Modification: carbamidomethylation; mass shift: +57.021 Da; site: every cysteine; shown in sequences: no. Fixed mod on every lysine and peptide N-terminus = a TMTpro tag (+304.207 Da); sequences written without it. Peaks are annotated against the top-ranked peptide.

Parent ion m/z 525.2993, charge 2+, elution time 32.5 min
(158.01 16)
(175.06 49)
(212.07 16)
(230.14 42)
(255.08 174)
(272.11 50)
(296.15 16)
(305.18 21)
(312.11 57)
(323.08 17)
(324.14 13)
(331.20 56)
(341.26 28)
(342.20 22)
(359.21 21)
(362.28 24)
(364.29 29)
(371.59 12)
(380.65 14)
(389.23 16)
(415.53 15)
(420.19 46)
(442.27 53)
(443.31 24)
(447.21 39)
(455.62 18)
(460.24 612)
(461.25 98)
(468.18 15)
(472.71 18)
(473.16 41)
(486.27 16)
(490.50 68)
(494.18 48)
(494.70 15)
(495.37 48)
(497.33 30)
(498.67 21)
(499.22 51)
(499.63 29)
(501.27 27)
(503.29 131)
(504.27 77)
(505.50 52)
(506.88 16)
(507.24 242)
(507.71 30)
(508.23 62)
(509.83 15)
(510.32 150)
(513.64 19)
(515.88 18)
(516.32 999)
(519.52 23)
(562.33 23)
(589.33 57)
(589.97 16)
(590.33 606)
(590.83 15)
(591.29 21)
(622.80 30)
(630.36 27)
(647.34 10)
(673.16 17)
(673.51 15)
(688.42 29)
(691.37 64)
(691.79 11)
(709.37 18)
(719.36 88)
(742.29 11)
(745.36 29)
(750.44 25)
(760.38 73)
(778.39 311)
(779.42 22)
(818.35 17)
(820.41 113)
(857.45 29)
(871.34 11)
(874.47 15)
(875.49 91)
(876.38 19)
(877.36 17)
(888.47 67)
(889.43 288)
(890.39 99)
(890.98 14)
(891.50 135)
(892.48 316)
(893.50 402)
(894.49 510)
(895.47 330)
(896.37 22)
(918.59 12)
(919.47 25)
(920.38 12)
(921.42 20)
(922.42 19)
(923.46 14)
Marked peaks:
175.06 → y1
255.08 → y2-NH3
272.11 → y2
341.26 → y3-H2O
359.21 → y3
362.28 → b1
442.27 → y4-H2O
460.24 → y4
461.25 → b2
516.32 → precursor-H2O^2
562.33 → a3
589.33 → y5
590.33 → b3
688.42 → y6
691.37 → b4
750.44 → a5
760.38 → b5-H2O
778.39 → b5
779.42 → b5+i
857.45 → b6-H2O
875.49 → b6
876.38 → b6+i
Best match: GVETSPR [99%]
Modified residues: only the fixed ones
Theoretical neutral mass: 1048.5838 Da
Error: +0.3 ppm
Bonds covered: 6 of 6
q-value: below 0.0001
Protein: Methionine synthase (KY5_1460c, A0A291Q4M2)
Organism: Streptomyces formicae
Residues the ladder does not order: none

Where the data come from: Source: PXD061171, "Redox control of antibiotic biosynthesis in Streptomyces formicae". Species: Streptomyces formicae. The sample: material: whole-cell biomass; medium: SFM agar; time: 5 days growth. Digested with trypsin. The fragmentation method was CID, and the measurements were made on Orbitrap Eclipse. MS2 resolution: low (0.5 m/z tolerance).